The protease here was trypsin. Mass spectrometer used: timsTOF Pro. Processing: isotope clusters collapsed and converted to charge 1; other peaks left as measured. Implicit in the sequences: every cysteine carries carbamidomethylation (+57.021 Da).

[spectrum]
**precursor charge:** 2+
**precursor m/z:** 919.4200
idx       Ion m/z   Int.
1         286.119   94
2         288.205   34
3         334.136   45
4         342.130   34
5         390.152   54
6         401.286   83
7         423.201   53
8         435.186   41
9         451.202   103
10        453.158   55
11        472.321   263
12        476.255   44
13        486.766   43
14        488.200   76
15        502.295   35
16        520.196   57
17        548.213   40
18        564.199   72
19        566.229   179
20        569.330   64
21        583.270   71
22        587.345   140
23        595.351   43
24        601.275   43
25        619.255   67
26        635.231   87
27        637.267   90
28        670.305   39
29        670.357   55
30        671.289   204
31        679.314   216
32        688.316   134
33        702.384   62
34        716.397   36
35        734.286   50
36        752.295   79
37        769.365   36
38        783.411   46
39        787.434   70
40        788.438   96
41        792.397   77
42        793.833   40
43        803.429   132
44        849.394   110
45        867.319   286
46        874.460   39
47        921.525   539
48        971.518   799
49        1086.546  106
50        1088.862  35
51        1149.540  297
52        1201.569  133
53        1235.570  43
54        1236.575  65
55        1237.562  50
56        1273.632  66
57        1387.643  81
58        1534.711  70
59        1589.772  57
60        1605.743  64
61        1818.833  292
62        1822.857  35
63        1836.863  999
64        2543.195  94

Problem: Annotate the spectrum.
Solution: 288.205 = y(2), 401.286 = y(3), 472.321 = y(4), 587.345 = y(5), 702.384 = y(6), 803.429 = y(7), 874.460 = y(8), 971.518 = y(9), 1086.546 = y(10), 1201.569 = y(11), 1387.643 = y(13), 1534.711 = y(14), 1605.743 = y(15), 451.202 = b(4), 566.229 = b(5), 637.267 = b(6), 752.295 = b(7), 867.319 = b(8), 286.119 = b(3)-H2O, 548.213 = b(5)-H2O, 619.255 = b(6)-H2O, 734.286 = b(7)-H2O, 435.186 = int(TAFD)

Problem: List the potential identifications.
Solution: MTAFDADDPATDN[Deamidated]ALLR (near certain, 99%)